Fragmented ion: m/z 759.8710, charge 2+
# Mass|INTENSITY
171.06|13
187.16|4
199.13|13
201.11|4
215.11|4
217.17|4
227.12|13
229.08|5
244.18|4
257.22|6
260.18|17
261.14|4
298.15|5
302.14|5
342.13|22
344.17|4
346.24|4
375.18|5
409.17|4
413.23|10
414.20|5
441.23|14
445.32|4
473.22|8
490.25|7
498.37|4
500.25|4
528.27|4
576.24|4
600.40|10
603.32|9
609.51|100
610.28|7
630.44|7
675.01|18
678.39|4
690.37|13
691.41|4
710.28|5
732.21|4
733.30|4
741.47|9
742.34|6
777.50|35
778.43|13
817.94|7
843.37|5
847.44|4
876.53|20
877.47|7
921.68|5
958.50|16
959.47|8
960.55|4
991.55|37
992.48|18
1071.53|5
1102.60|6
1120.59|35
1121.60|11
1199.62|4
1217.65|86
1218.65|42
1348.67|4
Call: GLMPEDVSSLDDLK
Conf.: high
Modifications: none; Monoisotopic mass: 1517.7283 Da; Error: -0.6 ppm; Cleavages seen: 11 of 13; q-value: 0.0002; Measured neutral mass: 1517.727 Da; Stretches of unproven order: G1-L2, L13-K14
Annotation:
260.18 y2
375.18 y3
490.25 y4
603.32 y5
690.37 y6
777.50 y7
876.53 y8
991.55 y9
1120.59 y10
1217.65 y11
609.51 y11^2
1348.67 y12
675.01 y12^2
171.06 b2
302.14 b3
528.27 b5
473.22 y4-17
1102.60 y10-18
1199.62 y11-18
600.40 y11-18^2
500.25 a5
691.41 y6 M+1
778.43 y7 M+1
877.47 y8 M+1
992.48 y9 M+1
1121.60 y10 M+1
1218.65 y11 M+1

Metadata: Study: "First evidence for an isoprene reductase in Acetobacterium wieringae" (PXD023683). Proteins were subjected to digestion with trypsin. The instrument was Orbitrap Fusion Lumos, and the fragmentation method was HCD. Low-resolution MS/MS; allow 0.5 m/z on fragment masses.